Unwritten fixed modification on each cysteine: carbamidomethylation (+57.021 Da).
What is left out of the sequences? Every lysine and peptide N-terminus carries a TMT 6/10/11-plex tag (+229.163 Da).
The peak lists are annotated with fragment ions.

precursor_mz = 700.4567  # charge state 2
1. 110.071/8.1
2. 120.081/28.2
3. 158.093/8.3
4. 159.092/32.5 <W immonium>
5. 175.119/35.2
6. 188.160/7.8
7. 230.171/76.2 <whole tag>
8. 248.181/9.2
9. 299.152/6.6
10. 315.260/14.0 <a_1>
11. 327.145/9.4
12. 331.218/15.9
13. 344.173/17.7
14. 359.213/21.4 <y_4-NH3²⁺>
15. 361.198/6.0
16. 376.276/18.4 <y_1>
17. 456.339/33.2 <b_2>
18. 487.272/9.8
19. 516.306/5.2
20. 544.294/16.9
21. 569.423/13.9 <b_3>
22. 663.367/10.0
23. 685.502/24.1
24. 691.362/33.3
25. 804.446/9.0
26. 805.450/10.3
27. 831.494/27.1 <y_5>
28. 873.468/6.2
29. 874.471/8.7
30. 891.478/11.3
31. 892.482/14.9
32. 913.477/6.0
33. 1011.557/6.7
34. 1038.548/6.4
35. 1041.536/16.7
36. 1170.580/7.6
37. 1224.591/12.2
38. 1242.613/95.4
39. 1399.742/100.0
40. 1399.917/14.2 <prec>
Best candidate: ILIPATWK
Reliability: 90%
Chemical formula: C63[13C]8H116N12[15N]2O14
Theoretical neutral mass: 1398.9005 Da
Explained intensity: 31%
Cleavages seen: 3 of 7
Neutral mass: 1398.899 Da
Order taken from the database: I1-L2, P4-W7

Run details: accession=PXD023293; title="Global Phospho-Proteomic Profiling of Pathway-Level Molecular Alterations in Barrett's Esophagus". Sample organism: Homo sapiens. Experimental condition: material: esophageal biopsy; multiplexed: Barrett's esophagus, paired adjacent normal and non-Barrett's control biopsies. The protease here was trypsin. Mass spectrometer used: Q Exactive HF-X. Fragment peaks have been charge-reduced to 1+ wherever their charge could be determined.